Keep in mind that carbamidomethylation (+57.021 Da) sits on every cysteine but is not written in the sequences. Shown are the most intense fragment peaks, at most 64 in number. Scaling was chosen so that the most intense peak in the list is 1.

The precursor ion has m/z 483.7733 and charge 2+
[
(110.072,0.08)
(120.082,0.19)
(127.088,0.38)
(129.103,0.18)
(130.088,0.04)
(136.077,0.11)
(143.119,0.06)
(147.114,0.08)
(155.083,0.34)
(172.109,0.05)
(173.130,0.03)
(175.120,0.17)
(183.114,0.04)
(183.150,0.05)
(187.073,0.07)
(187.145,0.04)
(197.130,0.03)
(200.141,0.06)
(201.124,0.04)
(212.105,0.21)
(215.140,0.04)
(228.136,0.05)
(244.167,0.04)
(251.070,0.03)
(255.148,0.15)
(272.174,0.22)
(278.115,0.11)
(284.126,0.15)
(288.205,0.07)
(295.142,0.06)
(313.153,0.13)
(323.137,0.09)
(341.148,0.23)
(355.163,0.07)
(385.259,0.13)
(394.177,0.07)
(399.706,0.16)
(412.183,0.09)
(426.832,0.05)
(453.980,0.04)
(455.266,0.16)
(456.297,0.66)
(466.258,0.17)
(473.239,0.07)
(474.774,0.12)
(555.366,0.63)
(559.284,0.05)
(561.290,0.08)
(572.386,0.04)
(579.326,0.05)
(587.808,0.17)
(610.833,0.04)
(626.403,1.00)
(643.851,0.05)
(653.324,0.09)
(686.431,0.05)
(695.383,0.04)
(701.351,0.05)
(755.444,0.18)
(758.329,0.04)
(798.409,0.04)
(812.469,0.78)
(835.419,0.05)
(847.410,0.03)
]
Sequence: GPGEAVALPR [very high, 99%]
Mods: none
Elemental formula: C42H71N13O13
Share of listed intensity explained: 68%
Bonds covered: 9 of 9
Source protein: Zinc finger and SCAN domain-containing protein 20 (ZSCAN20, P17040)
Position in protein: 420-429
Organism: Homo sapiens
Observed mass: 965.532 Da
Order not fixed by the main ion series: none
Annotation:
127.088	a2
155.083	b2
175.120	y1
187.073	int. GE
212.105	b3
255.148	y2-NH3
272.174	y2
284.126	int. PGE
313.153	a4
323.137	b4-H2O
341.148	b4
355.163	int. PGEA
385.259	y3
394.177	b5-H2O
412.183	b5
455.266	y9++
456.297	y4
474.774	prec-H2O++
555.366	y5
626.403	y6
695.383	b8
755.444	y7
812.469	y8

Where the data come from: Sample organism: Homo sapiens. MS2 fragmentation method: HCD.